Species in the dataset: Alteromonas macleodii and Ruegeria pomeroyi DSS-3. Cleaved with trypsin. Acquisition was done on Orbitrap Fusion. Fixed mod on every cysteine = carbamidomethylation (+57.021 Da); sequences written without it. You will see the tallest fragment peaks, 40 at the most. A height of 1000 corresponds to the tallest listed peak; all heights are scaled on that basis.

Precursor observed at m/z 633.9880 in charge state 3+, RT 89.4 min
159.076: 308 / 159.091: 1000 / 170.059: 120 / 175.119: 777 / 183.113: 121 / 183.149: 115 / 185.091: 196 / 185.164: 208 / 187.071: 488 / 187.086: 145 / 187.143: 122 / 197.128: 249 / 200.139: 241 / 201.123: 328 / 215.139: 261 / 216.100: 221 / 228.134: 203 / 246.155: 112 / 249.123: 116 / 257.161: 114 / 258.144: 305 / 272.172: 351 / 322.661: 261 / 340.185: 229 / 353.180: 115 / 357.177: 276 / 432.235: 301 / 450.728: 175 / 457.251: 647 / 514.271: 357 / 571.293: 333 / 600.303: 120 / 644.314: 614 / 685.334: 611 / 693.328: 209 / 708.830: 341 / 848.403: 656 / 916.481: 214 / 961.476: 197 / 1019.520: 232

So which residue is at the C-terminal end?
Arginine (R)

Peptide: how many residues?
17 residues long.

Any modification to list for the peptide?
No modification to report.

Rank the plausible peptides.
VEQVGSPLELYNNPANR
Posterior probability: 0.98
Competing matches: n/a

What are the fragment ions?
175.119 is y1; 201.123 is a2; 340.185 is int(PLE); 357.177 is b3; 457.251 is y4; 571.293 is y5; 600.303 is b6; 685.334 is y6; 848.403 is y7; 961.476 is y8

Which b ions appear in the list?
b3 and b6.

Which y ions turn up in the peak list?
y1, y4, y5, y6, y7 and y8.